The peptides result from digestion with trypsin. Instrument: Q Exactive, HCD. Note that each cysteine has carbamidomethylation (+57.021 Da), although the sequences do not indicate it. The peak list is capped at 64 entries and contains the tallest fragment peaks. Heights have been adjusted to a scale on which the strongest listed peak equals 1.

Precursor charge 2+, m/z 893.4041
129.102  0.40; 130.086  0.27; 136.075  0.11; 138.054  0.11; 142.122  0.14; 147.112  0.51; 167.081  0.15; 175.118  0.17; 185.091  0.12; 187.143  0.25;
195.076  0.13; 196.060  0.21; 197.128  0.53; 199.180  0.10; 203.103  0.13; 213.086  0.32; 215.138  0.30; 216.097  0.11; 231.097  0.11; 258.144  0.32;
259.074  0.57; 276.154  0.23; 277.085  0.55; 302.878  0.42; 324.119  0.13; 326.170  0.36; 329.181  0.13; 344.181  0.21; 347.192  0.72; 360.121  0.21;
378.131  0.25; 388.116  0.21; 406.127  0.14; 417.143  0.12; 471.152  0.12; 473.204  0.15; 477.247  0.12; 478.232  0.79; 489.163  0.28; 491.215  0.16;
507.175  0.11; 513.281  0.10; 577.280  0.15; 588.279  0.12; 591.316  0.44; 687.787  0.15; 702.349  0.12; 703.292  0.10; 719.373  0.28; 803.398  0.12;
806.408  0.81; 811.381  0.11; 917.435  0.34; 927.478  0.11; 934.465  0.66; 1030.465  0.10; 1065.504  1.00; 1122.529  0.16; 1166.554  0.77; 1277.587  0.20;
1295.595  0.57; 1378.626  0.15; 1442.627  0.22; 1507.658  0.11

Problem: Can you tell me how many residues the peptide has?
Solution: A total of 15 residues.

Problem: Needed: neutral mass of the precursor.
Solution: In daltons, 1784.794, from (m/z − 1.00728) × 2.

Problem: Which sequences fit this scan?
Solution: {"LTEM(ox)ETMQSQLMAEK": 0.99}

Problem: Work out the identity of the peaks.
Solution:
- 129.10: y1-H2O
- 130.09: y1-NH3
- 147.11: y1
- 187.14: a2
- 197.13: b2-H2O
- 203.10: TE-CO internal
- 213.09: TE-H2O internal
- 215.14: b2
- 216.10: QS internal
- 231.10: TE internal
- 258.14: y2-H2O
- 259.07: EM(ox)-H2O internal
- 276.15: y2
- 277.09: EM(ox) internal
- 326.17: b3-H2O
- 329.18: y3-H2O
- 344.18: b3
- 347.19: y3
- 360.12: TEM(ox)-H2O internal
- 378.13: TEM(ox) internal
- 388.12: EM(ox)E-H2O internal
- 406.13: EM(ox)E internal
- 473.20: b4-H2O
- 478.23: y4
- 491.22: b4
- 507.18: TEM(ox)E internal
- 591.32: y5
- 702.35: y6-NH3
- 703.29: b6-H2O
- 719.37: y6
- 806.41: y7
- 917.44: y8-NH3
- 934.47: y8
- 1065.50: y9
- 1166.55: y10
- 1277.59: y11-H2O
- 1295.60: y11
- 1378.63: y12-CH4SO
- 1442.63: y12

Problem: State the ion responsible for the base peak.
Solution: You are looking at y9 at m/z 1065.504, which corresponds to the last 9 residues (MQSQLMAEK), charge 1+.

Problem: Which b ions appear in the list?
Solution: b2, b3 and b4.

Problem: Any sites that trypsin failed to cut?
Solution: Missed sites: 0.